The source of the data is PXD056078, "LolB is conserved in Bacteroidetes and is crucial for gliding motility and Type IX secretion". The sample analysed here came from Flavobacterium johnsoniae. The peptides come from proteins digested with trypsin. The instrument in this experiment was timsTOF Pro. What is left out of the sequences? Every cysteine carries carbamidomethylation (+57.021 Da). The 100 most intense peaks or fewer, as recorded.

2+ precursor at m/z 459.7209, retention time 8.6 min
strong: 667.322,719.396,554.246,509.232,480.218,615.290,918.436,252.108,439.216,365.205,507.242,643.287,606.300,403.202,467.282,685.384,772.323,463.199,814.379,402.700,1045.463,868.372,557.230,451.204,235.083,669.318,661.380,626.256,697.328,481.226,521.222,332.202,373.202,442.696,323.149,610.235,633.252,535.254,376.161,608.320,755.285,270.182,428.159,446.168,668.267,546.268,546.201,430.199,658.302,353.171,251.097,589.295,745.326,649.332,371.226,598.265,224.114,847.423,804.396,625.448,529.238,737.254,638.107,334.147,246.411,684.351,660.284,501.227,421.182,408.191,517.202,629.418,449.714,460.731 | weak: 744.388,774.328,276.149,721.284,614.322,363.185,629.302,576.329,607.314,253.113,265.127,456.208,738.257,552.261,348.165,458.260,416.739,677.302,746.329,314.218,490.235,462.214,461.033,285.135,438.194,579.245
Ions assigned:
- 276.149: y2
- 439.216: y3
- 554.246: y4
- 667.322: y5
- 804.396: y6
- 402.700: y6^2
- 252.108: b2
- 480.218: b4
- 643.287: b5
- 772.323: b6
- 649.332: y5-18
- 235.083: b2-17
- 348.165: b3-17
- 462.214: b4-18
- 463.199: b4-17
- 626.256: b5-17
- 755.285: b6-17
- 224.114: a2
- 615.290: a5
- 451.204: precursor-17^2
- 521.222: internal IDYE
- 529.238: internal HIDY
- 253.113: b2 M+1
- 481.226: b4 M+1
Peptide call: NHIDYEK
How sure: 0.99
Other possibilities: none close
Elemental formula: C40H59N11O14
Calculated mass: 917.4243 Da
Matched intensity: 36%
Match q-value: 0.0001
Measured neutral mass: 917.427 Da